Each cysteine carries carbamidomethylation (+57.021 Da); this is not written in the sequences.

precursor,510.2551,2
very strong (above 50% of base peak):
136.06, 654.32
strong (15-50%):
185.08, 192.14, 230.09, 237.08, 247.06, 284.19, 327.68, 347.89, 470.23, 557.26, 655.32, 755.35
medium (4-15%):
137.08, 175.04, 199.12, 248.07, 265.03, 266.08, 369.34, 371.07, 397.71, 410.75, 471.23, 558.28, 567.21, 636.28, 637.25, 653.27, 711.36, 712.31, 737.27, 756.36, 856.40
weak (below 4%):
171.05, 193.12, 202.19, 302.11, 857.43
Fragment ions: 185.08 (y1); 237.08 (a2); 247.06 (b2-H2O); 265.03 (b2); 284.19 (y2); 327.68 (y6²⁺); 369.34 (y7-H2O²⁺); 470.23 (y4); 471.23 (y4 13C); 557.26 (y5); 558.28 (y5 13C); 636.28 (y6-H2O); 654.32 (y6); 655.32 (y6 13C); 737.27 (y7-H2O); 755.35 (y7); 756.36 (y7 13C); 856.40 (y8); 857.43 (y8 13C)
Interpretation: YTTPSGEVR(+10) (confidence 0.99)
Mods: a heavy SILAC label on R9; Elemental formula: C37[13C]6H68N8[15N]4O16; Calculated mass: 1018.4959 Da; Error: -0.2 ppm; Intensity explained: 67%; Bond coverage: 7 of 8

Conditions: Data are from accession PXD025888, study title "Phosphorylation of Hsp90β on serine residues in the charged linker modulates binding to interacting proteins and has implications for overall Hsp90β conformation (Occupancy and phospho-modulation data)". The sample under study is from Homo sapiens. Measured on Orbitrap Fusion. Fragment m/z values are accurate only to about 0.5.